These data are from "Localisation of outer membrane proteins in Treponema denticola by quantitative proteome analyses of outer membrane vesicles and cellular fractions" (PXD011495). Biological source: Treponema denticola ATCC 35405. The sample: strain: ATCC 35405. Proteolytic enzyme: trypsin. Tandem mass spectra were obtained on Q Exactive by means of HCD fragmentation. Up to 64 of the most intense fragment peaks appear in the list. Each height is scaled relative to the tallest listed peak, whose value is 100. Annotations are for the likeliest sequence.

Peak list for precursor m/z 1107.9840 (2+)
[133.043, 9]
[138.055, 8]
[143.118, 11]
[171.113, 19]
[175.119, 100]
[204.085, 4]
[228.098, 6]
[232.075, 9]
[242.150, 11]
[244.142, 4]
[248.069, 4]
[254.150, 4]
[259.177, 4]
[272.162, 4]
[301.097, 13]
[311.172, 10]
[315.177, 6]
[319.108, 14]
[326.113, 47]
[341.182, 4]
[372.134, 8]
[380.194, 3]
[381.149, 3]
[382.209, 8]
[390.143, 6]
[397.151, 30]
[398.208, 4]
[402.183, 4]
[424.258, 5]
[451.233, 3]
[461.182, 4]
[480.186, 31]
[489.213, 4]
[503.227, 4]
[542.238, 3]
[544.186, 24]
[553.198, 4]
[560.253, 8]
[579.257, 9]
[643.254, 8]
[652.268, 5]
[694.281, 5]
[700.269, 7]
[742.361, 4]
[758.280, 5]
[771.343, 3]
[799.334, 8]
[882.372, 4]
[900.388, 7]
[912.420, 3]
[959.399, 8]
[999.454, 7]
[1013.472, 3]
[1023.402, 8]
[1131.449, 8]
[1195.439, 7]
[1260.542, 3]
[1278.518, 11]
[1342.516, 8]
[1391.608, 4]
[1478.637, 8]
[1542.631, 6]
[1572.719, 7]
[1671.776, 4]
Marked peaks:
175.12  y1 +R
326.11  y2 +C(triox)
397.15  y3 +A
544.19  y4 +M(ox)
643.25  y5 +V
758.28  y6 +D
1023.40  y8 +HQ
1195.44  y10 +GD
1342.52  y11 +F
1542.63  y13 +SI
171.11  b2 +AV
242.15  b3 +A
402.18  b4 +C(cam)
489.21  b5 +S
560.25  b6 +A
1572.72  b15
1671.78  b16 +V
480.19  y4-CH4SO
579.26  y5-CH4SO
694.28  y6-CH4SO
959.40  y8-CH4SO
1131.45  y10-CH4SO
1278.52  y11-CH4SO
1391.61  y12-CH4SO
1478.64  y13-CH4SO
542.24  b6-H2O
742.36  b8-H2O
143.12  a2
232.08  internal-AC(cam)
248.07  internal-C(cam)S
254.15  internal-SAL-H2O
272.16  internal-SAL
301.10  internal-AC(cam)S-H2O
319.11  internal-AC(cam)S
381.15  internal-DHQ
390.14  internal-AC(cam)SA
133.04  immonium C(cam)
ID: AVAC(cam)SALSIFGDHQDVM(ox)AC(triox)R
P(correct): 90%
Calculated mass: 2213.9504 Da | Error: +1.4 ppm | From protein: Pyruvate ferredoxin/flavodoxin oxidoreductase family protein (TDE_0665, Q73PY0) | Position in protein: 117-136 | Species: Treponema denticola | Precursor neutral mass: 2213.953 Da